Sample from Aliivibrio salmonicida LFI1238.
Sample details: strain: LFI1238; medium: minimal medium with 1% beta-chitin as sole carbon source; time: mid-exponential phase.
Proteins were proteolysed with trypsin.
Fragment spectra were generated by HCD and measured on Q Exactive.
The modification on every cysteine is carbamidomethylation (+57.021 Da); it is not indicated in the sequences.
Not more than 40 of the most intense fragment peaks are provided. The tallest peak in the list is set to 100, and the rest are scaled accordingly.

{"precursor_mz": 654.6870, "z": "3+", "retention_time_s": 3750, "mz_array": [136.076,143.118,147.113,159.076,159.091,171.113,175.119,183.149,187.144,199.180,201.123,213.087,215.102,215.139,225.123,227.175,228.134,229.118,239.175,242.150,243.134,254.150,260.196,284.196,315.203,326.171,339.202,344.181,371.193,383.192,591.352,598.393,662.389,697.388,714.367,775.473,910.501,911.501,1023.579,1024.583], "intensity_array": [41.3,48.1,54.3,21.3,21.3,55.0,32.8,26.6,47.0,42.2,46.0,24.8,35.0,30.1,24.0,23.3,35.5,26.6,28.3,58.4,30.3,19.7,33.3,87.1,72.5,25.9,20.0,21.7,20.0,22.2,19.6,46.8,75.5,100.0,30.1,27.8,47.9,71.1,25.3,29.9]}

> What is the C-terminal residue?
It is lysine (K).

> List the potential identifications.
LQETLEVDASTIAAM(+15.99)LLK
Estimated confidence: almost certain

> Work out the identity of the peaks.
147.11 = y1+, 187.14 = y3++, 225.12 = b2-NH3+, 242.15 = b2+, 260.20 = y2+, 326.17 = internal-ETL-H2O, 344.18 = internal-ETL, 371.19 = b3+, 591.35 = y5+, 598.39 = y6-CH4SO+, 662.39 = y6+, 714.37 = b6+, 775.47 = y7+

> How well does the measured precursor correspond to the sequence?
Taking 654.6870 as the calculated m/z, the error equals 0.0 ppm.

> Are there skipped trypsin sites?
No.

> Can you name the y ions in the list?
y1, y2, y3, y5, y6 and y7.

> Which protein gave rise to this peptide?
ATP-dependent RNA helicase DeaD (deaD, B6ER63), residues 410 to 427.